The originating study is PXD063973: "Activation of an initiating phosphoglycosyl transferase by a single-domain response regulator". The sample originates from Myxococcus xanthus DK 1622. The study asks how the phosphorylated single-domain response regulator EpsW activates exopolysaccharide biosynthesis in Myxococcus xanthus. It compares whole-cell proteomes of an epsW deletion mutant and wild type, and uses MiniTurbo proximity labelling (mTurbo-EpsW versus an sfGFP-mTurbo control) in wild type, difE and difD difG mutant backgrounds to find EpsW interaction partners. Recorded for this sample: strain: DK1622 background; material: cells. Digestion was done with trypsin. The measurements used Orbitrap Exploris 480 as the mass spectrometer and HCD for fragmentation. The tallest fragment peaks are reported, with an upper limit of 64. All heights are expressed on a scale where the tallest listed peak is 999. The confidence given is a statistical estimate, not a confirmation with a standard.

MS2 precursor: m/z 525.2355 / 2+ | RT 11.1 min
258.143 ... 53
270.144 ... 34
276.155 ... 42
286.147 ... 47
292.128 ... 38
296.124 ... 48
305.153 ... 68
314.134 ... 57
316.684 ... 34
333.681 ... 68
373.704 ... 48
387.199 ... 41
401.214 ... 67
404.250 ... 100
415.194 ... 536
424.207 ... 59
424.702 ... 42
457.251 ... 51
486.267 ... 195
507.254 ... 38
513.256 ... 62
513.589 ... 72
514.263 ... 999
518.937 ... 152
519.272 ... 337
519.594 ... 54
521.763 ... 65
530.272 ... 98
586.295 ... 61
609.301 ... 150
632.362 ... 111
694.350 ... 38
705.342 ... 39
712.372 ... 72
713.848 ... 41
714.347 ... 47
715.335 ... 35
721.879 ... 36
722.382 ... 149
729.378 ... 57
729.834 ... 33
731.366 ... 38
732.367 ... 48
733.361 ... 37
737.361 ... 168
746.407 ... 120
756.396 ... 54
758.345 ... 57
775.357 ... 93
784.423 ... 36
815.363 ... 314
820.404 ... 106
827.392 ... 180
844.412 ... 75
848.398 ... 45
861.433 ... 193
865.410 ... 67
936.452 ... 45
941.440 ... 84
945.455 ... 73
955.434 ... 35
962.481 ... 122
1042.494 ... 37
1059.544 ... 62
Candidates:
1. SFGGDEGGPAR (prob. 90%)
Modifications: none; Formula: C43H64N14O17; Error: -0.9 ppm; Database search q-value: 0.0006; Protein match: Pseudouridine synthase (rluB, Q1D5Q2); Species: Myxococcus xanthus; Stretches of unproven order: S1-F2, G4-D5, G7-R11
Ion assignments:
815.363	y9
586.295	y6
758.345	y8
457.251	y5
292.128	b3
Further peaks fit a co-eluting peptide: REEVPTDNLDKEK (3+, m/z 524.93): y2 276.155, y3 404.250, b3 415.194, b4 514.263, y5 632.362, y6 746.407, b7 827.392, y7 861.433, y8 962.481